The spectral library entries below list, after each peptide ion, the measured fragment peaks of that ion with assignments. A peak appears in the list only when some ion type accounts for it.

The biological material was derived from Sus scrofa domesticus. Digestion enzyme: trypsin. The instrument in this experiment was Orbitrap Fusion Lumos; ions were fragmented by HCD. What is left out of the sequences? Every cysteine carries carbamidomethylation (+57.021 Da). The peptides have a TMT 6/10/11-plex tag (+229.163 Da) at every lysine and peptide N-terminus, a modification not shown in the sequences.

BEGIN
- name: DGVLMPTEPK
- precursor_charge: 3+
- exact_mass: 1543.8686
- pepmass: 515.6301
171.112; 76 <internal-PT-CO>
181.097; 157 <internal-PT-H2O>
199.107; 53 <internal-PT>
230.170; 679 <tag ion>
237.168; 106 <y2²⁺>
345.197; 268 <b1>
376.276; 519 <y1>
402.218; 239 <b2>
473.292; 411 <a3>
473.328; 988 <y2>
501.287; 947 <b3>
584.360; 118 <y3-H2O>
586.376; 158 <a4>
602.371; 91 <y3>
614.371; 999 <b4>
703.418; 137 <y4>
717.416; 87 <a5>
745.411; 245 <b5>
800.468; 85 <y5>
END
Posterior probability: 99%

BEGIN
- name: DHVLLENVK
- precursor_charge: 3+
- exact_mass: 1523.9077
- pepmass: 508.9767
110.071; 35 <H immonium>
215.139; 27 <internal-LE-CO>
230.170; 213 <tag ion>
241.631; 134 <b2²⁺>
243.134; 23 <internal-LE>
291.166; 163 <b3²⁺>
345.197; 187 <b1>
347.708; 74 <b4²⁺>
376.276; 353 <y1>
454.261; 161 <a2>
475.344; 122 <y2>
482.256; 999 <b2>
553.330; 103 <a3>
572.361; 32 <y3-NH3>
581.324; 385 <b3>
589.387; 166 <y3>
694.408; 135 <b4>
700.419; 38 <y4-H2O>
701.403; 41 <y4-NH3>
718.429; 122 <y4>
831.513; 67 <y5>
END
Posterior probability: 99%

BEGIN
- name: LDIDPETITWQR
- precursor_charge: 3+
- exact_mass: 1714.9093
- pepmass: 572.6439
159.092; 64 <W immonium>
175.119; 133 <y1>
187.144; 79 <internal-TI-CO>
199.108; 81 <internal-PE-CO>
215.139; 30 <internal-TI>
227.102; 101 <internal-PE>
230.170; 220 <tag ion>
260.139; 45 <internal-TW-CO>
286.151; 96 <y2-NH3>
288.134; 39 <internal-TW>
303.177; 56 <y2>
310.140; 65 <internal-PET-H2O>
315.259; 45 <a1>
328.150; 34 <internal-PET>
343.254; 93 <b1>
458.282; 563 <b2>
472.230; 39 <y3-NH3>
489.257; 141 <y3>
543.371; 43 <a3>
590.304; 340 <y4>
686.392; 999 <b4>
703.388; 141 <y5>
783.445; 30 <b5>
804.436; 250 <y6>
884.492; 38 <a6>
912.487; 76 <b6>
915.467; 90 <y7-H2O>
933.477; 75 <y7>
995.523; 56 <b7-H2O>
1030.530; 37 <y8>
END
Posterior probability: 99%

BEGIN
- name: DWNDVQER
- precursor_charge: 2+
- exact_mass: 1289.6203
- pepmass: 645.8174
158.092; 146 <y1-NH3>
159.091; 76 <W immonium>
175.119; 512 <y1>
230.170; 724 <tag ion>
258.108; 56 <internal-QE>
287.135; 59 <y2-NH3>
304.161; 56 <y2>
317.202; 56 <a1>
345.197; 288 <b1>
415.194; 65 <y3-NH3>
416.156; 75 <internal-WND>
432.220; 50 <y3>
503.282; 54 <a2>
531.288; 496 <y4>
743.327; 80 <b4-NH3>
760.347; 999 <b4>
859.415; 116 <b5>
946.436; 363 <y7>
END
Posterior probability: 98%